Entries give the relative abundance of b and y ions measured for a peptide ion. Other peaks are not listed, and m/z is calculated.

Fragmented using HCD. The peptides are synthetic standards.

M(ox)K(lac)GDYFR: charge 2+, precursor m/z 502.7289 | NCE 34
175.12	27	y1
322.19	21	y2
348.16	6	b2
405.18	1	b3
429.21	5	y6^2+
485.25	43	y3
520.21	2	b4
600.28	23	y4
657.30	100	y5
857.42	22	y6

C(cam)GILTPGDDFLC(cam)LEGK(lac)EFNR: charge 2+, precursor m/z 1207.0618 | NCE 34
175.12	60	y1
289.16	19	y2
436.23	29	y3
822.41	100	y6
951.45	41	y7
1064.54	49	y8

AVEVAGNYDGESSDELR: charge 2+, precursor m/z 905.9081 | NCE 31
171.11	86	b2
175.12	26	y1
288.20	11	y2
300.16	100	b3
399.22	28	b4
417.25	15	y3
470.26	8	b5
527.28	7	b6
532.27	12	y4
619.30	6	y5
641.33	4	b7
642.77	1	y11^2+
671.28	2	y12^2+
706.34	23	y6
706.80	2	y13^2+
756.33	1	y14^2+
804.39	1	b8
835.38	5	y7
892.40	67	y8
919.42	1	b9
1007.43	48	y9
1105.48	1	b11
1170.49	27	y10
1284.53	17	y11
1341.56	65	y12
1412.59	33	y13
1511.66	8	y14
1640.70	2	y15

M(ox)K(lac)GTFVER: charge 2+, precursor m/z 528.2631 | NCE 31
175.12	21	y1
275.65	1	y4^2+
304.16	17	y2
348.16	18	b2
403.23	19	y3
405.18	6	b3
454.75	4	y7^2+
506.23	3	b4
550.30	18	y4
651.35	21	y5
653.30	1	b5
708.37	100	y6
752.36	1	b6
881.41	1	b7
908.48	14	y7

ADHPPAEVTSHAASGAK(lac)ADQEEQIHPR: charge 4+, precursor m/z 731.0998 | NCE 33
175.12	25	y1
187.07	6	b2
205.12	6	y3^2+
261.66	2	y4^2+
272.17	100	y2
324.13	73	b3
390.21	3	y6^2+
409.23	56	y3
421.18	5	b4
518.76	2	y8^2+
522.31	28	y4
567.27	2	b17^3+
571.76	10	b11^2+
576.28	8	y9^2+
589.27	4	b6
607.28	17	b12^2+
611.79	7	y10^2+
642.80	15	b13^2+
650.37	31	y5
686.32	8	b14^2+
711.85	5	y11^2+
714.83	15	b15^2+
714.99	5	b21^3+
718.32	7	b7
750.35	34	b16^2+
775.88	5	y13^2+
779.42	39	y6
817.38	5	b8
819.40	12	y14^2+
834.41	5	y23^3+
850.41	29	b17^2+
854.92	7	y15^2+
866.76	18	y24^3+
885.92	12	b18^2+
890.43	17	y16^2+
908.46	37	y7
918.43	7	b9
943.44	16	b19^2+
958.96	3	y17^2+
1002.48	3	y18^2+
1005.46	8	b10
1007.47	5	b20^2+
1036.52	18	y8
1071.99	3	b21^2+
1102.54	2	y20^2+
1136.51	8	b22^2+
1142.52	4	b11
1151.54	31	y9
1200.54	7	b23^2+
1213.56	3	b12
1222.58	26	y10
1284.60	3	b13
1422.70	6	y11

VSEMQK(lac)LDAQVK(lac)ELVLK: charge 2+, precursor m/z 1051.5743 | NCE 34
147.11	32	y1
187.11	14	b2
260.20	47	y2
316.15	56	b3
359.27	32	y3
447.19	21	b4
472.35	36	y4
575.25	15	b5
601.39	32	y5
775.37	23	b6
801.51	54	y6
888.45	9	b7
900.58	31	y7
1003.48	5	b8
1028.64	25	y8
1099.67	50	y9
1202.57	6	b10
1214.70	100	y10
1301.64	5	b11
1327.78	88	y11
1527.90	46	y12
1655.96	6	y13
1787.00	4	y14

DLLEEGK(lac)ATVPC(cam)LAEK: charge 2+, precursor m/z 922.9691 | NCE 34
147.11	21	y1
229.12	100	b2
276.16	11	y2
342.20	32	b3
347.19	27	y3
460.28	24	y4
471.24	17	b4
600.29	7	b5
657.31	4	b6
857.43	8	b7
928.46	5	b8
1245.65	10	y11

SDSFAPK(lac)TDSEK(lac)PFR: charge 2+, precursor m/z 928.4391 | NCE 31
175.12	21	y1
203.07	18	b2
290.10	24	b3
322.19	1	y2
419.24	27	y3
437.17	5	b4
508.20	13	b5
511.23	2	b9^2+
526.26	2	y8^2+
619.36	11	y4
626.31	5	y9^2+
674.84	61	y10^2+
719.32	1	b12^2+
748.40	3	y5
805.37	2	b7
827.41	1	y13^2+
835.43	20	y6
841.38	1	b14^2+
906.42	1	b8
950.46	17	y7
1051.51	48	y8
1108.48	1	b10
1251.62	13	y9
1348.67	100	y10
1419.71	10	y11

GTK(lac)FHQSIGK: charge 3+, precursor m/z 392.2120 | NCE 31
147.11	100	y1
159.08	14	b2
159.11	1	y3^2+
180.10	2	b3^2+
204.13	36	y2
317.22	5	y3
322.16	5	b5^2+
335.19	26	y6^2+
359.19	6	b3
404.25	4	y4
408.72	35	y7^2+
508.78	36	y8^2+
532.31	13	y5
559.30	13	y9^2+
669.37	5	y6
816.44	1	y7
858.41	1	b7
971.49	1	b8